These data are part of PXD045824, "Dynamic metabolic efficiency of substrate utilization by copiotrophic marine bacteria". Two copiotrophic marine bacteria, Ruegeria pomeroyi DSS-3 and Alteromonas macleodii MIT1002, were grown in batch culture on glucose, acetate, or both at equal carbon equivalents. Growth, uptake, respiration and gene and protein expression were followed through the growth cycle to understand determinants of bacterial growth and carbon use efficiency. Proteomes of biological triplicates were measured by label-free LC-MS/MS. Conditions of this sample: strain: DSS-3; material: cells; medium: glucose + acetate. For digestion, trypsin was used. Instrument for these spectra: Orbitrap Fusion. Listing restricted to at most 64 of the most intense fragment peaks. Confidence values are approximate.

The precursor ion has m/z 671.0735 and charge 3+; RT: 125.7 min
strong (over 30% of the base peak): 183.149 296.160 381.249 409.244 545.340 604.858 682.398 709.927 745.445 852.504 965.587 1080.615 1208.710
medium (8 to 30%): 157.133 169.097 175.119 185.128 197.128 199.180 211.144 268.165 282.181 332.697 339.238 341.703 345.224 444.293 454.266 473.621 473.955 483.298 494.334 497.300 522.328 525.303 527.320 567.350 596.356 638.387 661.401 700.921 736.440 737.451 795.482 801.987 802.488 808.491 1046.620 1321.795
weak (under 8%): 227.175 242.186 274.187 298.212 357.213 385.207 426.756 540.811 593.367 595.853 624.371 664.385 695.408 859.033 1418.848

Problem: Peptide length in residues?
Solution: Residues: 19.

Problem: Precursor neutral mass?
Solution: (m/z − 1.00728) × 3 = 2010.199 Da.

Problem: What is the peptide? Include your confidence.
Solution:
1. (pyro)-QIALIAPIKDLGLHTVAVR	very strong, 99%

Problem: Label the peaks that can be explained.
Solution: y1 175.119; y2 274.187; y3 345.224; y4 444.293; y5 545.340; y6 682.398; y6(2+) 341.703; y7 795.482; y8 852.504; y8(2+) 426.756; y9 965.587; y9(2+) 483.298; y10 1080.615; y10(2+) 540.811; y11 1208.710; y11(2+) 604.858; y12 1321.795; y12(2+) 661.401; y13 1418.848; y13(2+) 709.927; y14(2+) 745.445; y15(2+) 801.987; b3 296.160; b4 409.244; b5 522.328; b6 593.367; b10 1046.620; y6-18 664.385; y6-18(2+) 332.697; y11-18(2+) 595.853; y13-18(2+) 700.921; y14-18(2+) 736.440; a2 197.128; a3 268.165; a4 381.249; a5 494.334; internal IA-28 157.133; internal AP 169.097; internal PI-28 183.149; internal IA 185.128; internal LI-28 199.180; internal PI 211.144; internal LI 227.175; internal IK 242.186; internal IAP 282.181; internal IAL 298.212; internal PIK 339.238; internal IKD 357.213; internal PIKD 454.266; internal PIKDL 567.350; internal PIKDLG 624.371; y11-18(2+) 13C 596.356; y15(2+) 13C 802.488

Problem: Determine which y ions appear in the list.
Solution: y1, y2, y3, y4, y5, y6, y7, y8, y9, y10, y11, y12, y13, y14 and y15.

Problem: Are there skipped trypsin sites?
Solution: 1 (after K9).

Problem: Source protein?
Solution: Large ribosomal subunit protein bL9 (rplI, Q5LR48, Ruegeria pomeroyi), residues 113 to 131.

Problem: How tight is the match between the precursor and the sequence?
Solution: The m/z calculates to 671.0736, so the error is -0.2 ppm.